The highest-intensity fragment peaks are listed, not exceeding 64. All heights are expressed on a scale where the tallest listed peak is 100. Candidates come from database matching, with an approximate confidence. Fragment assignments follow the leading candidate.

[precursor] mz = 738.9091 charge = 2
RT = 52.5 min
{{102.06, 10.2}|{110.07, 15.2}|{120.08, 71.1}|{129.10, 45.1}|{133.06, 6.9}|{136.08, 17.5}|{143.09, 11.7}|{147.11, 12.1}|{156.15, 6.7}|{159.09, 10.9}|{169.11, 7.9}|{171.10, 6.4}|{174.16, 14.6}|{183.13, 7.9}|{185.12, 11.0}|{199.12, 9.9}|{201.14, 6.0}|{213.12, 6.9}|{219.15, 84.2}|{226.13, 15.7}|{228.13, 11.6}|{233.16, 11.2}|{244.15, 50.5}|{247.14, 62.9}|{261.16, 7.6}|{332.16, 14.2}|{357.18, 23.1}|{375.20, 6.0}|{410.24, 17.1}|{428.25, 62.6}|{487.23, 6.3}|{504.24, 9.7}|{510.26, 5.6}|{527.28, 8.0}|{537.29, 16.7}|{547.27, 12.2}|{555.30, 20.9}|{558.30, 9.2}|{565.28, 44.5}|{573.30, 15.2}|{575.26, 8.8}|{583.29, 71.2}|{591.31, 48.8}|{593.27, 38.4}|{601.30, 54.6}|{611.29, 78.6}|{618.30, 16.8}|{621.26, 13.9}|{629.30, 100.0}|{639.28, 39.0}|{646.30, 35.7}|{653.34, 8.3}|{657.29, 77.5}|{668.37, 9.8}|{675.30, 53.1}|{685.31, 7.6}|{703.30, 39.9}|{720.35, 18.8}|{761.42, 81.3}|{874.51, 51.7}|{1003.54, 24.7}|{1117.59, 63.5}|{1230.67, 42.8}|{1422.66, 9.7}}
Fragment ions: 147.11 y1, 428.25 y4, 591.31 y5, 761.42 y7, 874.51 y8, 1003.54 y9, 1117.59 y10, 1230.67 y11, 247.14 b2, 129.10 y1-18, 410.24 y4-18, 573.30 y5-18, 219.15 a2, 357.18 internal-LNE, 375.20 internal-FLN, 504.24 internal-FLNE, 102.06 E immonium, 120.08 F immonium, 136.08 Y immonium
Candidates:
* VFLNELGIYPSPK: 99%
Precursor error: +0.8 ppm
Neutral mass: 1475.804 Da
Order not fixed by the main ion series: V1-F2, G7-I8, P10-P12

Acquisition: The protease used was trypsin.